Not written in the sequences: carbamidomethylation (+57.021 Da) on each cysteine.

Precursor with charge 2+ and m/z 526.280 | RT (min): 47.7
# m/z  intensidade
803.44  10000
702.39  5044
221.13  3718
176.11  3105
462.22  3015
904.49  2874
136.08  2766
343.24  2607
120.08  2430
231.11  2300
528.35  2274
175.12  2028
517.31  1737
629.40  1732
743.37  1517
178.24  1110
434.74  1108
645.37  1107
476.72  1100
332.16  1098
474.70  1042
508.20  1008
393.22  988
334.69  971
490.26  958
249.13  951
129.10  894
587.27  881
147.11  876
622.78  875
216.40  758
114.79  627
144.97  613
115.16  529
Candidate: FTTGQTIQR, 99%
PTMs: none
Chemical formula: C45H74N14O15
Calculated monoisotopic mass: 1050.5458 Da
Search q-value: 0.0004
Taxon: Caenorhabditis elegans
Measured neutral mass: 1050.545 Da
Residues the ladder does not order: T6-Q8
Marked peaks: 175.12 -> y1 | 517.31 -> y4 | 645.37 -> y5 | 702.39 -> y6 | 803.44 -> y7 | 904.49 -> y8 | 249.13 -> b2 | 393.22 -> y7-18^2 | 231.11 -> b2-18 | 332.16 -> b3-18 | 221.13 -> a2 | 120.08 -> F immonium

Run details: Sample organism: Caenorhabditis elegans. Sample conditions: material: whole body; genotype: wild type; treatment: Pseudomonas lurida MYb11; time: 12 h post L4 (young adult); medium: peptone-free medium plates. Proteolytic enzyme: trypsin. Which instrument and fragmentation? Orbitrap Fusion Lumos and HCD.